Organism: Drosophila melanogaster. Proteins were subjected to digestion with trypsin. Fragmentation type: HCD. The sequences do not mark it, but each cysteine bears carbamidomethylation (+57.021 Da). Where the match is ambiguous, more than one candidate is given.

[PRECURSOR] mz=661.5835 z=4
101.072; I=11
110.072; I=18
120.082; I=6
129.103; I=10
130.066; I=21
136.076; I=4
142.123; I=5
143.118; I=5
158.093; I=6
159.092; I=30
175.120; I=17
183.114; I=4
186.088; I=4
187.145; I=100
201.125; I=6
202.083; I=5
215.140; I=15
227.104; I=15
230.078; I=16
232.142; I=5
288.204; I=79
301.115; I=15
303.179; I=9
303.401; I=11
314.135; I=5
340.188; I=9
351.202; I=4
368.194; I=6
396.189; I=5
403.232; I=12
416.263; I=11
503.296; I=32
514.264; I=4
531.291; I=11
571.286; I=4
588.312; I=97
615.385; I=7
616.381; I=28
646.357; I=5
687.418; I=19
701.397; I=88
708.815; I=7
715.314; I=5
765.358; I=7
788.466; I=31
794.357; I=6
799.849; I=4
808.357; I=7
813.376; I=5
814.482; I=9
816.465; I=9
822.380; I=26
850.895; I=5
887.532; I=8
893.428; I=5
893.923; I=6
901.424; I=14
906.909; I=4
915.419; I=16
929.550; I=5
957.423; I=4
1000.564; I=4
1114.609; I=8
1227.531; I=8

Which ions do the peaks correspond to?
mz,ion
101.072,imm(Q)
110.072,imm(H)
136.076,imm(Y)
158.093,y1-NH3
159.092,imm(W)
175.120,y1
186.088,GQ internal
187.145,a2
202.083,DN-CO internal
215.140,b2
230.078,DN internal
288.204,y2
301.115,GQD internal
351.202,y6^2+
403.232,y3
514.264,y4-NH3
531.291,y4
571.286,y5-NH3
588.312,y5
701.397,y6
708.815,b11^2+
765.358,b12^2+
813.376,b13-H2O^2+
814.482,y7
822.380,b13^2+
906.909,b14-NH3^2+
915.419,b14^2+
1000.564,y8
1114.609,y9

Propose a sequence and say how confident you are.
{"TIDNDKWENYHLNWLLGQDIR": "99%"}